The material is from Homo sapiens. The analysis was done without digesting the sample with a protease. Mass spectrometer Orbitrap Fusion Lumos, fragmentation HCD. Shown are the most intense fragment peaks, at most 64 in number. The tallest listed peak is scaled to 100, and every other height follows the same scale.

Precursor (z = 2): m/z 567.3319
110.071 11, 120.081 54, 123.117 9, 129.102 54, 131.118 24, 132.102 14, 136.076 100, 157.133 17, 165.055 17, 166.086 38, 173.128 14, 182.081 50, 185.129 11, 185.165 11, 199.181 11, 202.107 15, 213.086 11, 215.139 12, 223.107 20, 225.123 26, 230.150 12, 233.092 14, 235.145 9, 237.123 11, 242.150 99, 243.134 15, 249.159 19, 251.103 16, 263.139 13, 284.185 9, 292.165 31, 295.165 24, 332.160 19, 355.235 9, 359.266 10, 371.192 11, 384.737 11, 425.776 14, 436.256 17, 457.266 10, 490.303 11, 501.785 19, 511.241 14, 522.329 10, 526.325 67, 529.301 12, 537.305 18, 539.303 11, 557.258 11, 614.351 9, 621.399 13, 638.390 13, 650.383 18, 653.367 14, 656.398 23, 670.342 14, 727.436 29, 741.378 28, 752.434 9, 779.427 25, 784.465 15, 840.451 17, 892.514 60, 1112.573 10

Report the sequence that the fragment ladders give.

Converting the precursor at m/z 567.3319 (2+) to neutral mass gives 1132.649 Da.

y series, reading in from the C-terminus, initial value water plus a proton (19.018):
y1 166.086: +147.068 = F
y2 237.123: +71.037 = A
y4 436.256: +199.133 = a gap (could be A + K, in either order)
y5 537.305: +101.049 = T
y6 650.383: +113.078 = L/I
y7 779.427: +129.044 = E
y8 892.514: +113.087 = L/I
Whole peptide (MH+) minus the last y ion: 241.14 = a gap (could be L/I + Q, in either order)

Stepping through the b ions from the N-terminus, beginning from a proton (1.007):
b2 242.150: +241.143 = a gap (could be L/I + Q, in either order)
b3 355.235: +113.085 = L/I

Putting the steps together: <gap 241.143>LELT<gap 199.133>AF. This is not a full sequence. Mass does not tell L from I, so L stands for either.

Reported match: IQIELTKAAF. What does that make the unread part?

241.143 = IQ (calculated 241.143)
199.133 = KA (calculated 199.132)
The peptide's calculated mass is 1132.649 Da.

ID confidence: 99%
Annotation: 242.150 is b2, 892.514 is y8, 120.081 is immonium F, 166.086 is y1, 225.123 is b2-NH3, 779.427 is y7, 501.785 is y9-H2O^2, 650.383 is y6, 537.305 is y5, 436.256 is y4, 237.123 is y2, 371.192 is QIE internal, 457.266 is IELT internal, 355.235 is b3